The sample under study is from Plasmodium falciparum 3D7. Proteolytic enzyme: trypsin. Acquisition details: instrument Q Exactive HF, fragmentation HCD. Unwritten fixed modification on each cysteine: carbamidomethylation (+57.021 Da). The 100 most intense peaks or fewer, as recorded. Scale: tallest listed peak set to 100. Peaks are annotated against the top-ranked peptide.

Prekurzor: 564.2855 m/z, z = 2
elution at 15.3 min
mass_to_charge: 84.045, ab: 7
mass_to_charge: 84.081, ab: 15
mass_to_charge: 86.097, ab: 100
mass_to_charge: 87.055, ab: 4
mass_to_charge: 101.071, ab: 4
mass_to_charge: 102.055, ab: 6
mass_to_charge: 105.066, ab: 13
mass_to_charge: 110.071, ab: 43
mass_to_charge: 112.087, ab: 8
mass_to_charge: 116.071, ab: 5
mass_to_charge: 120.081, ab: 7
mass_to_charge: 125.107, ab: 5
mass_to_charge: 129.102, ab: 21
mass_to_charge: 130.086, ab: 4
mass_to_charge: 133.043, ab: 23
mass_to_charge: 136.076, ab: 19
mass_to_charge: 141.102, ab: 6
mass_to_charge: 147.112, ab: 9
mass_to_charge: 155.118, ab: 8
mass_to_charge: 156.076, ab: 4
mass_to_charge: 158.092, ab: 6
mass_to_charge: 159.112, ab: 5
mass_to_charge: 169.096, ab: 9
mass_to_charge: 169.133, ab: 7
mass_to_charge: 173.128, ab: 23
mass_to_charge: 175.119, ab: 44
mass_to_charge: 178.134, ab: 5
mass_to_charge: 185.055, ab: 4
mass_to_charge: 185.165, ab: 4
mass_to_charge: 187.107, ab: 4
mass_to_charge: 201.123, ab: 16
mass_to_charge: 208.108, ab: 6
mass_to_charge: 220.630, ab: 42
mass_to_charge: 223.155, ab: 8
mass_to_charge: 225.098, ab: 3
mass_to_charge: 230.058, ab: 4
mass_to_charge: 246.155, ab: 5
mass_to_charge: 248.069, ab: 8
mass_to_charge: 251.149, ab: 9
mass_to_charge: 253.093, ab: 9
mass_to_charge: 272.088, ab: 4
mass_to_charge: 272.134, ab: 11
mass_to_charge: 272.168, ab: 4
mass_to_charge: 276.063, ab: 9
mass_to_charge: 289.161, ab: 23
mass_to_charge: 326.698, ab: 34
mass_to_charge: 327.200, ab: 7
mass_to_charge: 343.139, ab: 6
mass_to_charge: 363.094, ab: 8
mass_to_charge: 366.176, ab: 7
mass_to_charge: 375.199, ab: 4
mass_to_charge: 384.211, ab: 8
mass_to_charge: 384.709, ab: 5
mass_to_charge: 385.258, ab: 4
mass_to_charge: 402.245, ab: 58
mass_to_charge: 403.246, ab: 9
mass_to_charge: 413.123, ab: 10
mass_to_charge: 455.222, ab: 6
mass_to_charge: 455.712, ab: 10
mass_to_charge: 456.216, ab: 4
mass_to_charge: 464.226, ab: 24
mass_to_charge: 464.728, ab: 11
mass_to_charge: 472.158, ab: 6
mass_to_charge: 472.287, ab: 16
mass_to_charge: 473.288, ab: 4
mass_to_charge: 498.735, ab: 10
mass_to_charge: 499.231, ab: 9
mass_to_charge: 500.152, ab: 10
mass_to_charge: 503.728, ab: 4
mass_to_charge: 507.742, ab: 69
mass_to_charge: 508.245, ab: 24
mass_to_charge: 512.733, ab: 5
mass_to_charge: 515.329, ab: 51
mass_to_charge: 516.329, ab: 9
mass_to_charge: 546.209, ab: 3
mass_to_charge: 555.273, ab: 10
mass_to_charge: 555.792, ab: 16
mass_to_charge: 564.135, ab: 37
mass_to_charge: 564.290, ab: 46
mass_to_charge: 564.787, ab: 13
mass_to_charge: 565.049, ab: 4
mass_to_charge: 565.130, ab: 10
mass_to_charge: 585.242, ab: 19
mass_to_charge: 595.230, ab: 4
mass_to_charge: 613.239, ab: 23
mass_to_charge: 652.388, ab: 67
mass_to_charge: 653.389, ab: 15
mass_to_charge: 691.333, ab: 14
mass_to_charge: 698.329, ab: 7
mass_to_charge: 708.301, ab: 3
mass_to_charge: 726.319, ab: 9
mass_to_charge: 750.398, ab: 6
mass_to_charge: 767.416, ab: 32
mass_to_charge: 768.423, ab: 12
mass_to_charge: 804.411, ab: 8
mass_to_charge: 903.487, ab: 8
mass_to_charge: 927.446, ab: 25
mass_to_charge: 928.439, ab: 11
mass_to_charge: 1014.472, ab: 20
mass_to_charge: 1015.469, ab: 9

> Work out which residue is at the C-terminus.
Arginine (R).

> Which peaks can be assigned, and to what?
Imm-L/I (86.097), y8++ (507.742), y5 (652.388), y3 (402.245), y4 (515.329), y1 (175.119), Imm-H (110.071), y5++ (326.698), y6 (767.416), y7 (927.446), y8++ iso1 (508.245), y7++ (464.226), y2 (289.161), Imm-C(cam) (133.043), b5 (613.239), a2 (173.128), y8 (1014.472), a5 (585.242), b2 (201.123), y5 iso1 (653.389), y6 iso1 (768.423), y7++ iso1 (464.728), y2-NH3 (272.134), int(CDH) (413.123), y7-NH3++ (455.712), y8-H2O++ (498.735), p-H2O++ (555.273), int(SCDH) (500.152), y4 iso1 (516.329), int(DH) (253.093), y3 iso1 (403.246), int(CD) (276.063), y8-NH3++ (499.231), int(HI) (251.149), y8 iso1 (1015.469), b6 (726.319), int(SC) (248.069), int(HI-CO) (223.155), y6++ (384.211), int(SCD) (363.094), Imm-R-NH3 (112.087), int(DHI) (366.176), a6 (698.329), y5++ iso1 (327.200), y7-H2O++ (455.222), y1-NH3 (158.092), b3-H2O (343.139), Imm-N (87.055), int(SC-H2O) (230.058), y7-NH3++ iso1 (456.216), b5-H2O (595.230), int(DH-CO) (225.098)

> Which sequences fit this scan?
LSCDHIINR
Confidence in the match: 99%

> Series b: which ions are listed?
b2, b5 and b6.

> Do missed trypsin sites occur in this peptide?
None present.